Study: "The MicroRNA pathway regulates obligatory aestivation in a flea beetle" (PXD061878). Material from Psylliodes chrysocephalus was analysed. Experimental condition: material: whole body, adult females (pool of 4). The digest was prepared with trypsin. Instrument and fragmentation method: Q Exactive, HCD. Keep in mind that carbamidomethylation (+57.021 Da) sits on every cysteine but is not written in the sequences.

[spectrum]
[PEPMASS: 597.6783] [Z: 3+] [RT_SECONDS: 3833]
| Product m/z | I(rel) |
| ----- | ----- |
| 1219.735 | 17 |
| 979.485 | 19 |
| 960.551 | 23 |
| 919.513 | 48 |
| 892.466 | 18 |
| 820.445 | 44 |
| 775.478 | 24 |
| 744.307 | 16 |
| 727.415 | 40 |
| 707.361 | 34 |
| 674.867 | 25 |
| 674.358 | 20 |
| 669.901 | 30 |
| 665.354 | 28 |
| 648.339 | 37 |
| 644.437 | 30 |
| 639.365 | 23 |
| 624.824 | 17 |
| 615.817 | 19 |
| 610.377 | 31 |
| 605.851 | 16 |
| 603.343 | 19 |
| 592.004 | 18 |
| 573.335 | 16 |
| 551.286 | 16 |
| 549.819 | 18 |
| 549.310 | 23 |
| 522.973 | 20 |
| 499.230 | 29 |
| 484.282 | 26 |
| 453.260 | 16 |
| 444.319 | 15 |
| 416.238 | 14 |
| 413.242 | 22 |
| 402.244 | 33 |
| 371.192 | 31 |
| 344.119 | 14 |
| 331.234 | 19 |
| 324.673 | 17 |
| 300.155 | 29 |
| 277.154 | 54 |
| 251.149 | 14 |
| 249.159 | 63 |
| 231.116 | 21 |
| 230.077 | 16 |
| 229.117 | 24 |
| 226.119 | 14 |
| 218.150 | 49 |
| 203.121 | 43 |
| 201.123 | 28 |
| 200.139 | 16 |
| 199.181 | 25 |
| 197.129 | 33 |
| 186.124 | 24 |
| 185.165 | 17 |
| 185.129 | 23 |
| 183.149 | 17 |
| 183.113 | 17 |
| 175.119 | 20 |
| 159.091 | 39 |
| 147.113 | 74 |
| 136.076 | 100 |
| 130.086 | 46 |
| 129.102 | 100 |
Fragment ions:
y1	147.11
y2	218.15
y3	331.23
y4	444.32
y6	644.44
y7	775.48
y9	960.55
y10++	549.31
y11++	605.85
y12++	669.90
y13++	727.42
y14+++	522.97
b7++	416.24
b11++	624.82
b12++	674.36
y1-H2O	129.10
y1-NH3	130.09
y2-H2O	200.14
y2-NH3	201.12
b11-H2O++	615.82
b12-H2O++	665.35
a2	197.13
prec-NH3+++	592.00
Possible sequences: {"[Gln->pyro-Glu]-QLLDKLHGQMTVLLAK": "confident"}
Elemental formula: C81H139N21O22S; Mass error: +0.4 ppm; Explained intensity: 38%; Bonds covered: 13 of 15; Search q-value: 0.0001; Source protein: glutathione transferase (PSYICH_LOCUS2885, A0A9P0CJN4); Position in protein: 117-132; Protein's organism: Psylliodes chrysocephalus; Neutral mass: 1790.013 Da